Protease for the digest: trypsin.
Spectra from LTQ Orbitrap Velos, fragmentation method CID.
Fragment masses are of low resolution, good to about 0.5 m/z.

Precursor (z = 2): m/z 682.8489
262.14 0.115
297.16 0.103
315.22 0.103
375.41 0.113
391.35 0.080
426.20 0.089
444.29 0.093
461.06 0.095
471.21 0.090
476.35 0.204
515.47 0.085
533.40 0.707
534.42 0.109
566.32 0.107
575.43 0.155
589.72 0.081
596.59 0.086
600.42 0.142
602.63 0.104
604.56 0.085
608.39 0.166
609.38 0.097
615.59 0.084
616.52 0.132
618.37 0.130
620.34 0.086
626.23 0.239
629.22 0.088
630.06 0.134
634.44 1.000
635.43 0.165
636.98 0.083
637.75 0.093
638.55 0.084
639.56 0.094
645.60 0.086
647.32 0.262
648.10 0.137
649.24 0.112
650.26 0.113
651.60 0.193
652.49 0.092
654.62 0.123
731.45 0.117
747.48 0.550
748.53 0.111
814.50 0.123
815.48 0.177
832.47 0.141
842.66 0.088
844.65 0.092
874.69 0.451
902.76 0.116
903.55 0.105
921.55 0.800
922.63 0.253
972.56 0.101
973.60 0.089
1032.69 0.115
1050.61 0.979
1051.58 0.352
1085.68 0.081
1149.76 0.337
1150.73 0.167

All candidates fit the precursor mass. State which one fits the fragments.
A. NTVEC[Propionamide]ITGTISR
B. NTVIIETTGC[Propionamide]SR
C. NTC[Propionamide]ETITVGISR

A fits best. How many b and y ions match? 17 for A, 6 for B and 6 for C.

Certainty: high
Explained peaks:
262.14	y2
297.16	b3-H2O
315.22	b3
375.41	y3
426.20	b4-H2O
444.29	b4
476.35	y4
533.40	y5
534.42	y5 isotope
575.43	y10^2+
618.37	b5
634.44	y6
635.43	y6 isotope
731.45	b6
747.48	y7
748.53	y7 isotope
814.50	b7-H2O
815.48	b7-NH3
832.47	b7
921.55	y8
922.63	y8 isotope
972.56	b9-H2O
1050.61	y9
1051.58	y9 isotope
1085.68	b10-H2O
1149.76	y10
1150.73	y10 isotope